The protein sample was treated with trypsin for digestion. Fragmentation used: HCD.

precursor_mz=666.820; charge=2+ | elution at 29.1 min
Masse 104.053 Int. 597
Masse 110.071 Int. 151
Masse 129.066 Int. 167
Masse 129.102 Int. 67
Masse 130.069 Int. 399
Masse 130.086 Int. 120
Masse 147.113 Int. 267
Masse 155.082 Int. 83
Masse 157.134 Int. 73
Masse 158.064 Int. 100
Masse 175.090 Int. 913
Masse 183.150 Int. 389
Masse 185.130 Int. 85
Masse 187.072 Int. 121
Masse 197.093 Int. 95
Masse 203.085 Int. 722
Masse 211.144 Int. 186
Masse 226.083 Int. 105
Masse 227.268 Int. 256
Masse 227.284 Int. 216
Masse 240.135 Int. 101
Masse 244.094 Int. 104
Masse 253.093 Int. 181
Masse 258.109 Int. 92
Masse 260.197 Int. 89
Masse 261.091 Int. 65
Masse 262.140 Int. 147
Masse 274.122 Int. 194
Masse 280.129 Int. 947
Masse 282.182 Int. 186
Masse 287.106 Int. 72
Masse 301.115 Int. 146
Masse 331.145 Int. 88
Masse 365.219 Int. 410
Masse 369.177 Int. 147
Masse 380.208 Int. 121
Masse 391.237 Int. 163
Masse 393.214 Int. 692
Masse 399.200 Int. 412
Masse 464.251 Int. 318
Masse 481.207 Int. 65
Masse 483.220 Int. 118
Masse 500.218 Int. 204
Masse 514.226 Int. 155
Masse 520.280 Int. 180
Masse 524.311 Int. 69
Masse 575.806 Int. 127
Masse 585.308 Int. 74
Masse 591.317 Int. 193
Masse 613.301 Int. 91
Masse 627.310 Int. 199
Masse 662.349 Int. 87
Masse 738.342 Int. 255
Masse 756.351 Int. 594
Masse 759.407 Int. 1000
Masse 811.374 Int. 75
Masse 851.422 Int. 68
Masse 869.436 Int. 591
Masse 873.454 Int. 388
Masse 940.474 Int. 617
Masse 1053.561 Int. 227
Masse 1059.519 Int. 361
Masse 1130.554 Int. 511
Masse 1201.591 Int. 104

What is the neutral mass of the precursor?
1331.625 Da. Working: subtract the proton mass 1.00728 from the m/z, then multiply by 2.

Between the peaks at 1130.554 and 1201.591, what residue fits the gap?
Gap: 71.037 | Match: alanine (A) | Residue mass: 71.037

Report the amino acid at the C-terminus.
Lysine (K)

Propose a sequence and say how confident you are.
MAAGENPAAEMIK (99%)

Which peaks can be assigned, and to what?
759.407 y7, 175.090 a2, 203.085 b2, 104.053 immonium M, 1130.554 y11, 873.454 y8, 1059.519 y10, 147.113 y1, 500.218 PAAEM internal, 274.122 b3, 591.317 y5, 520.280 y4, 391.237 y3, 369.177 PAAE internal, 301.115 GEN internal, 380.208 y7++, 130.086 y1-NH3, 1201.591 y12, 240.135 PAA internal, 258.109 AGE internal, 613.301 PAAEMI internal, 260.197 y2, 331.145 b4, 662.349 y6, 129.102 y1-H2O

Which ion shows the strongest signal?
m/z 759.407 is assigned as y7, that is, the last 7 residues (PAAEMIK), charge 1+.

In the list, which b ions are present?
b2, b3 and b4.